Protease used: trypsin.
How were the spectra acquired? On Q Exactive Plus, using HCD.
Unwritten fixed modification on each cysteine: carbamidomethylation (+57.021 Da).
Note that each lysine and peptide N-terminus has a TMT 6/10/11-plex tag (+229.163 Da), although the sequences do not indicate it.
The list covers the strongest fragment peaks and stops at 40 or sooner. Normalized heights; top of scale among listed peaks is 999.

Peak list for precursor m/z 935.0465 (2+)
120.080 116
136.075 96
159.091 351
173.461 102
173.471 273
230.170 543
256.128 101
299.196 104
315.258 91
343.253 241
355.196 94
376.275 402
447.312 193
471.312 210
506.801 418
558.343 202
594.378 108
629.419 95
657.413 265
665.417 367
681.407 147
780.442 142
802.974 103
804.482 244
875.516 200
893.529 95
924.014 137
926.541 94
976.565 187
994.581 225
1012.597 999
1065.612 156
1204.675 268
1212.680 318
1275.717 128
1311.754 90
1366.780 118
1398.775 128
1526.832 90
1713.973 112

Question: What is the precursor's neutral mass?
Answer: With 1.00728 as the proton mass, (m/z − 1.00728) × 2 = 1868.078 Da.

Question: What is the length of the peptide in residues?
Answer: It contains 13 residues.

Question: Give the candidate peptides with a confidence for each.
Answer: LQSVFATIDAFAK
ID confidence: 99%

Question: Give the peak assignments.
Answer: y1 = 376.275, y2 = 447.312, y3 = 594.378, y4 = 665.417, y5 = 780.442, y6 = 893.529, y7 = 994.581, y8 = 1065.612, y9 = 1212.680, y10 = 1311.754, y11 = 1398.775, y12 = 1526.832, b1 = 343.253, b2 = 471.312, b3 = 558.343, b4 = 657.413, b5 = 804.482, b6 = 875.516, b7 = 976.565, b9 = 1204.675, b10 = 1275.717, a1 = 315.258, a4 = 629.419, parent-NH3 2+ = 926.541, imm. F = 120.080, cleaved tag = 230.170